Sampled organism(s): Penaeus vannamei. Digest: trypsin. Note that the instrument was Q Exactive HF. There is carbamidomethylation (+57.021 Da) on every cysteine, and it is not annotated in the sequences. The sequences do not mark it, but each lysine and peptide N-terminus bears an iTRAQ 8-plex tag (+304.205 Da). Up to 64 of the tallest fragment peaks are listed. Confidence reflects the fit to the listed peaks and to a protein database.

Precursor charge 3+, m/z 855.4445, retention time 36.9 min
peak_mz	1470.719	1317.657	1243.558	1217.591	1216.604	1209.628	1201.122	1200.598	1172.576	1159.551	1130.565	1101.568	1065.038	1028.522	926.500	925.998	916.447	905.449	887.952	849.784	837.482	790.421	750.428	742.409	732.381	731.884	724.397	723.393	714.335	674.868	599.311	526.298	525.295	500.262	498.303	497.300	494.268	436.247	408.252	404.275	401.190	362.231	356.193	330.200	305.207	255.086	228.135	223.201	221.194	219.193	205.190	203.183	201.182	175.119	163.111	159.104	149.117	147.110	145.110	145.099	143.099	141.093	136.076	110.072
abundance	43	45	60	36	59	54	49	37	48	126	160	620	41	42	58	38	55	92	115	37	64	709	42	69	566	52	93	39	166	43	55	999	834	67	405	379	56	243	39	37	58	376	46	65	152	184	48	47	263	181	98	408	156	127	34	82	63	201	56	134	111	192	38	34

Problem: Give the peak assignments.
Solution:
175.119,y1 +R
790.421,y7
905.449,y8 +D
1101.568,y10 +PV
1216.604,y11 +D
925.998,y14++ +TTK
1065.038,y16++ +YD
436.247,b1 +M
599.311,b2 +Y
714.335,b3 +D
916.447,b5 +TT
674.868,b6++ +K
732.381,b7++ +D
887.952,b10++ +PVD
723.393,b7-H2O++
408.252,a1
849.784,precursor-NH3+++
750.428,int DTTK
136.076,imm. Y
926.500,y14++ iso1

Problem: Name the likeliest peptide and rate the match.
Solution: MYDTTKDPVDGPYNIAR [0.99]

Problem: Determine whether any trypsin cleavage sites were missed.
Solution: 1, after K6.